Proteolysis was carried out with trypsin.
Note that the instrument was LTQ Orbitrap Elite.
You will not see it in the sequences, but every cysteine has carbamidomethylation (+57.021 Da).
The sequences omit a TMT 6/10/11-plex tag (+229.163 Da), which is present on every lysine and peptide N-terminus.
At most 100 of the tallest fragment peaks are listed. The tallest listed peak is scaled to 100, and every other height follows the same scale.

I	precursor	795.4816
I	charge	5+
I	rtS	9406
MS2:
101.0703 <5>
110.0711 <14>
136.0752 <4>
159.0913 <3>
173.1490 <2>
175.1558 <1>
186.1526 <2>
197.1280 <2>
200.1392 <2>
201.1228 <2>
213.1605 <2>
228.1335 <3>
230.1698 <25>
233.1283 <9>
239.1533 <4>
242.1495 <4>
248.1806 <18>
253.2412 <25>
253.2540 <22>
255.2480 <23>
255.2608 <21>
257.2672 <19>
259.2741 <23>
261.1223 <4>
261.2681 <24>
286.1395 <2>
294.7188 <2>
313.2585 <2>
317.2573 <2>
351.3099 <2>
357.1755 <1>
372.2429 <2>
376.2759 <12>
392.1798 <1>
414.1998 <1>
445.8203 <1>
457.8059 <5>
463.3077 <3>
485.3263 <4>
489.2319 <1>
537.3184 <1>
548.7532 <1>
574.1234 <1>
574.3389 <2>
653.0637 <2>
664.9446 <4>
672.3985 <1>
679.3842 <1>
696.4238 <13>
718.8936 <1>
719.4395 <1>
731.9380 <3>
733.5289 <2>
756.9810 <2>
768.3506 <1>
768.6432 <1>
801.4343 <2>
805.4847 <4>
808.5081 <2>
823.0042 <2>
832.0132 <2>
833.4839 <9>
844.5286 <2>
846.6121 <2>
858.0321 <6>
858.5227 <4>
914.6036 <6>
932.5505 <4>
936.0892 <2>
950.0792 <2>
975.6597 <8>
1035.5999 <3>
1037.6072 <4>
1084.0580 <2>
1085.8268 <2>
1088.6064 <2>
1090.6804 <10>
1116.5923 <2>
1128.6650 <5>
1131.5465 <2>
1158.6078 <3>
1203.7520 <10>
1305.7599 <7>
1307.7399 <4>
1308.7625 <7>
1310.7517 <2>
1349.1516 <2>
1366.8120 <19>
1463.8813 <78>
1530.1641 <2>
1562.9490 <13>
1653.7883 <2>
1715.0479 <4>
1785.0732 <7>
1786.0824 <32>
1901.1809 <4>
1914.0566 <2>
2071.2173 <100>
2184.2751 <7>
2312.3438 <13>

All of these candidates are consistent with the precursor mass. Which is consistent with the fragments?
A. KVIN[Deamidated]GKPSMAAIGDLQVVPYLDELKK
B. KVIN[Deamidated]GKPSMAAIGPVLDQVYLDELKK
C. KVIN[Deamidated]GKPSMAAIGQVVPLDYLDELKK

Option A: KVIN[Deamidated]GKPSMAAIGDLQVVPYLDELKK. Matches (b and y ions) = 20 for A, 15 for B and 15 for C.

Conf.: 0.95
Identified fragments:
* 101.0703 = Q immonium
* 136.0752 = Y immonium
* 197.1280 = VP internal
* 200.1392 = QV-CO internal
* 213.1605 = VI internal
* 228.1335 = QV internal
* 230.1698 = cleaved tag
* 233.1283 = PY-CO internal
* 242.1495 = LQ internal
* 261.1223 = PY internal
* 286.1395 = IN[Deamidated]G internal
* 357.1755 = DLQ internal
* 376.2759 = y1
* 392.1798 = YLD internal
* 414.1998 = GDLQ internal
* 457.8059 = b4 2+
* 489.2319 = PYLD internal
* 664.9446 = b6 2+
* 733.5289 = y2
* 756.9810 = b8 2+
* 823.0042 = y10-NH3 2+
* 846.6121 = y3
* 858.0321 = b10 2+
* 914.6036 = b4
* 950.0792 = b12 2+
* 975.6597 = y4
* 1090.6804 = y5
* 1203.7520 = y6
* 1366.8120 = y7
* 1463.8813 = y8
* 1562.9490 = y9
* 1715.0479 = b10
* 1786.0824 = b11
* 2071.2173 = b14
* 2184.2751 = b15
* 2312.3438 = b16